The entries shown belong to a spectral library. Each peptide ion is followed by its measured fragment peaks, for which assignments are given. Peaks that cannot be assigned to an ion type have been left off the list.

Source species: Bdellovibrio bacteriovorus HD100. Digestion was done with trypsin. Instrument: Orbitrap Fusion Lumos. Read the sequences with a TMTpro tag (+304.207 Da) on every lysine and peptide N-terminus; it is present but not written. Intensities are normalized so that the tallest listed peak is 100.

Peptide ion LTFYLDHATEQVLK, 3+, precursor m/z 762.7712
1057.589 [100] [b6]
1021.622 [24] [y6]
942.557 [20] [b5]
920.580 [16] [y5]
829.477 [36] [b4]
791.532 [17] [y4]
748.393 [15] [b10(2+)]
666.413 [22] [b3]
663.474 [23] [y3]
633.850 [17] [b8(2+)+i]
633.345 [17] [b8(2+)]
597.826 [58] [b7(2+)]
564.403 [61] [y2]
519.345 [17] [b2]
451.320 [80] [y1]
418.299 [29] [b1]
305.214 [54] [tag ion]
Match confidence: 0.99

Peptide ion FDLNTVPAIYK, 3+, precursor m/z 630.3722
994.548 [10] [b6]
976.541 [12] [b6-H2O]
966.559 [5] [a6]
895.559 [51] [y5]
895.475 [23] [b5]
877.471 [47] [b5-H2O]
867.490 [6] [a5]
798.503 [17] [y4]
794.435 [54] [b4]
766.442 [4] [a4]
727.467 [36] [y3]
680.392 [66] [b3]
652.398 [5] [a3]
614.383 [100] [y2]
596.369 [1] [y2-H2O]
567.309 [84] [b2]
452.282 [18] [b1]
451.320 [62] [y1]
448.283 [15] [y5(2+)]
305.213 [8] [tag ion]
282.180 [15] [internal PAI]
228.134 [3] [internal LN]
169.097 [41] [internal PA]
141.102 [17] [internal PA-CO]
Match confidence: 0.99

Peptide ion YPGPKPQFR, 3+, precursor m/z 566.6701
1230.727 [44] [y8]
1213.707 [3] [y8-NH3]
1133.669 [5] [y7]
688.912 [5] [b7(2+)]
684.436 [8] [internal PGPK]
622.352 [10] [b3]
615.867 [100] [y8(2+)]
607.353 [8] [y8-NH3(2+)]
576.357 [25] [b5(2+)]
547.298 [21] [y4]
530.271 [8] [y4-NH3]
468.278 [51] [b1]
440.283 [18] [a1]
373.185 [3] [internal PQF]
305.214 [16] [tag ion]
305.162 [3] [y2-NH3]
Match confidence: 0.95

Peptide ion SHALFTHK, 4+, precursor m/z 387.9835
600.341 [10] [b3]
588.377 [24] [y2]
529.305 [16] [b2]
501.315 [13] [a2]
451.320 [100] [y1]
392.247 [50] [b1]
364.251 [13] [a1]
357.217 [14] [b4(2+)]
305.214 [52] [tag ion]
300.675 [37] [b3(2+)]
294.694 [57] [y2(2+)]
265.157 [43] [b2(2+)]
120.081 [13] [immonium F]
110.071 [83] [immonium H]
Match confidence: 0.99

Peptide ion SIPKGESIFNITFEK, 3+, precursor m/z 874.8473
1588.862 [7] [y11]
1202.664 [13] [y7]
1060.106 [34] [y13(2+)+i]
1059.608 [18] [y13(2+)]
1055.604 [12] [y6]
948.558 [11] [b12(2+)]
941.563 [16] [y5]
939.554 [7] [b12-H2O(2+)]
898.537 [30] [b11(2+)+i]
898.033 [23] [b11(2+)]
841.492 [59] [b10(2+)]
828.477 [58] [y4]
784.467 [24] [b9(2+)]
727.432 [32] [y3]
711.433 [30] [b8(2+)+i]
710.936 [21] [b8(2+)]
654.393 [24] [b7(2+)]
610.878 [20] [b6(2+)]
580.362 [27] [y2]
517.848 [15] [b4(2+)]
505.329 [47] [b2]
487.320 [15] [b2-H2O]
477.337 [15] [a2]
451.320 [100] [y1]
392.246 [33] [b1]
305.214 [23] [tag ion]
Match confidence: 0.99

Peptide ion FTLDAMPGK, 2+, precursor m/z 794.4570
983.518 [38] [b6]
922.492 [8] [y6]
852.477 [38] [b5]
807.471 [22] [y5]
781.439 [32] [b4]
736.435 [13] [y4]
605.392 [100] [y3]
553.330 [12] [b2]
452.283 [20] [b1]
451.319 [65] [y1]
424.287 [7] [a1]
305.213 [60] [tag ion]
Match confidence: 0.99